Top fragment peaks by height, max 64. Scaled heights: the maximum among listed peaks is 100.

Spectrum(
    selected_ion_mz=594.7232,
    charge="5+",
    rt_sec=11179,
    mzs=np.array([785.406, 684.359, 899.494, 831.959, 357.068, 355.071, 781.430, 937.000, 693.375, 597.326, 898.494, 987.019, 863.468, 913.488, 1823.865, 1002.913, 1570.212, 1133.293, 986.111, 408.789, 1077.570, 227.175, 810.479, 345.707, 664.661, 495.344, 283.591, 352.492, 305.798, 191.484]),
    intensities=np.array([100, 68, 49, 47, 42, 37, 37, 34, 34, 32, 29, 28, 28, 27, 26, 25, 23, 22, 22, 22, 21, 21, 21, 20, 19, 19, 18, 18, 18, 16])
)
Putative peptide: VTGAEIPWRRPIASLNYFLTSHVWR (toss-up)
Neutral mass: 2968.580 Da
Ion assignments: 597.326 y4; 684.359 y5; 785.406 y6; 898.494 y7

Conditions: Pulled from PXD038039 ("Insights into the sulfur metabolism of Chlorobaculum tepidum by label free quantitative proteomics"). The origin of the sample is Chlorobaculum tepidum TLS. Recorded for this sample: material: whole cell lysate; time: 40 hours post incubation. The protease used was trypsin. Fragmented by HCD.